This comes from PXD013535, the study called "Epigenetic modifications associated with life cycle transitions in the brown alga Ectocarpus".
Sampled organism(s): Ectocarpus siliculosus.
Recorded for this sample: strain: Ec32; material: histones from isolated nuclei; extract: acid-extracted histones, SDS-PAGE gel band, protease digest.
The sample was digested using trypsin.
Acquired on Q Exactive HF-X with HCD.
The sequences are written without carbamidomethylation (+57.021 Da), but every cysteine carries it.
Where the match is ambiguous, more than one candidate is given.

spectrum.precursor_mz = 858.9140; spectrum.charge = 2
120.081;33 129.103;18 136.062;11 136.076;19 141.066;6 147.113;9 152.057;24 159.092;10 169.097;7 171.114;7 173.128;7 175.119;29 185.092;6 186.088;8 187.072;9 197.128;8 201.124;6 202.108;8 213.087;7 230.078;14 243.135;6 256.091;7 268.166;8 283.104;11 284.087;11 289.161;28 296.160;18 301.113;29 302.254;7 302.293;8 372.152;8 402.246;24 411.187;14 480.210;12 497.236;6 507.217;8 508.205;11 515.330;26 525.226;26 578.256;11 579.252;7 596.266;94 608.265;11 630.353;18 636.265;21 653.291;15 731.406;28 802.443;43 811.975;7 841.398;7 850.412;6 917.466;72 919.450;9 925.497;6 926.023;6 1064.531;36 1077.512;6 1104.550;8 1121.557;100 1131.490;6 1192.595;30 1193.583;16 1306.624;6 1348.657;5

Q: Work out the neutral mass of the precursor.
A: 1715.813 Da [(m/z − 1.00728) × 2].

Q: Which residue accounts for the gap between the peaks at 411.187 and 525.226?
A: Here the gap is 114.039, a match for asparagine (N) with its residue mass of 114.043.

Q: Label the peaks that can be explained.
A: 175.12 y1 +R | 289.16 y2 +N | 402.25 y3 +L | 515.33 y4 +L | 630.35 y5 +D | 731.41 y6 +T | 802.44 y7 +A | 917.47 y8 +D | 1064.53 y9 +F | 1121.56 y10 +G | 1192.60 y11 +A | 1306.62 y12 +N | 296.16 b3 +(-17.03)-QLA | 411.19 b4 +D | 525.23 b5 +N | 596.27 b6 +A | 653.29 b7 +G | 507.22 b5-18 | 508.21 b5-17 | 578.26 b6-18 | 636.27 b7-17 | 197.13 a2 | 268.17 a3 | 497.24 a5 | 186.09 int NA | 187.07 int AD | 230.08 int DN | 301.11 int ADN | 372.15 int ADNA | 120.08 Imm-F

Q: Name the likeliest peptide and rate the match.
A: (-17.03)-QLADNAGFDATDLLNR [almost certain]

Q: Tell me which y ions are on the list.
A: y1, y2, y3, y4, y5, y6, y7, y8, y9, y10, y11 and y12.

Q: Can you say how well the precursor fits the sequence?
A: By calculation the m/z is 858.9130, which means an error of +1.1 ppm.

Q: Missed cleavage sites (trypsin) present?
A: No.

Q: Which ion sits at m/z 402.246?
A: That peak, m/z 402.246, is y3: the last 3 residues (LNR), charge 1+.